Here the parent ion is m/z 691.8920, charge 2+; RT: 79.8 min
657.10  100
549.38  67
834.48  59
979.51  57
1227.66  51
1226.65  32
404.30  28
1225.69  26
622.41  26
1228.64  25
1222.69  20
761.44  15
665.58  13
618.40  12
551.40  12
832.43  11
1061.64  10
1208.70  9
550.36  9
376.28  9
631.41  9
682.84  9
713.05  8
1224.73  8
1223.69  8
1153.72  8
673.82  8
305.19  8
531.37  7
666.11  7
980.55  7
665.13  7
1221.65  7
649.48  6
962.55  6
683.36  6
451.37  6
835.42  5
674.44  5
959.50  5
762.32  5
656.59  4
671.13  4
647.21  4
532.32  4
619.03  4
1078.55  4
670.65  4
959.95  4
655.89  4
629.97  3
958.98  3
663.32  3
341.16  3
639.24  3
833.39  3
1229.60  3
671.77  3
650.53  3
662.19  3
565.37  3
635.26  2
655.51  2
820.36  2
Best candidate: [TMTpro]-VFAPDQVFR (near certain)
Error: +1.1 ppm
Intensity explained: 45%
Bond coverage: 7 of 8
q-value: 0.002
From protein: Glucose-6-phosphate 1-dehydrogenase (zwf, A0A291Q587)
Location: 150-158
Precursor neutral mass: 1381.769 Da
Order not shown by the fragments: P4-D5
Matched peaks:
549.38 y4
761.44 y6
832.43 y7
979.51 y8
404.30 b1
551.40 b2
622.41 b3
834.48 b5
962.55 b6
1061.64 b7
1208.70 b8
305.19 y2-NH3
531.37 y4-H2O
376.28 a1
682.84 parent-H2O^2+
550.36 y4 isotope
762.32 y6 isotope
833.39 y7 isotope
835.42 b5 isotope
980.55 y8 isotope

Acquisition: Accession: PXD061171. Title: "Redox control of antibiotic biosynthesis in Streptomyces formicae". Source species: Streptomyces formicae. Conditions of this sample: material: whole-cell biomass; medium: SFM agar; time: 5 days growth. Proteins were proteolysed with trypsin. Instrument: Orbitrap Eclipse; fragmentation: CID. Fragment tolerance: 0.5 m/z.